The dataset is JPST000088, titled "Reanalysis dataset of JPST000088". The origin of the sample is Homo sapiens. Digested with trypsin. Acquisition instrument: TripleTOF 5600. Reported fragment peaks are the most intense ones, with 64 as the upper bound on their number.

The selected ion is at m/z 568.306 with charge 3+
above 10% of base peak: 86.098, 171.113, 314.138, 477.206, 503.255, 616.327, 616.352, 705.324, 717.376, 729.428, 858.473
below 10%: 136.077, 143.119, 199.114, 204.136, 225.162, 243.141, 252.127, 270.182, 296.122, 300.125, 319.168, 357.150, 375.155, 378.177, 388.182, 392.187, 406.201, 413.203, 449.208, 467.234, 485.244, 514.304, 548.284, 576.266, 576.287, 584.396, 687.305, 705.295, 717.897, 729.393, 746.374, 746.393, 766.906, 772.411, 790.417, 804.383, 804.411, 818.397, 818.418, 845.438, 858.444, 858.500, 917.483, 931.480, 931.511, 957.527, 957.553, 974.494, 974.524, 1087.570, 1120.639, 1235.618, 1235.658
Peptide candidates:
1. GLVPTDYVEILPSDGK [0.99]
Elemental formula: C77H123N17O26 | Monoisotopic mass: 1701.8825 Da | Explained intensity: 59% | Bonds covered: 10 of 15 | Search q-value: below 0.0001 | Source protein: Sorting nexin-9 (SNX9, Q9Y5X1) | Location: 50-65 | Precursor neutral mass: 1701.896 Da | Order not fixed by the main ion series: G1-L2, P4-T5, D6-Y7, S13-D14, G15-K16
Assignments: 86.098 = immonium L/I | 136.077 = immonium Y | 143.119 = a2 | 171.113 = b2 | 204.136 = y2 | 252.127 = y5++ | 270.182 = b3 | 314.138 = int(PTD) | 388.182 = y4-H2O | 406.201 = y4 | 413.203 = int(VPTD) | 485.244 = y5-H2O | 503.255 = y5 | 576.266 = int(PTDYV) | 616.327 = y6 | 717.376 = y13++ | 729.428 = y7 | 746.374 = b7 | 766.906 = y14++ | 845.438 = b8 | 858.444 = y8 | 957.527 = y9 | 974.494 = b9 | 1087.570 = b10 | 1235.618 = y11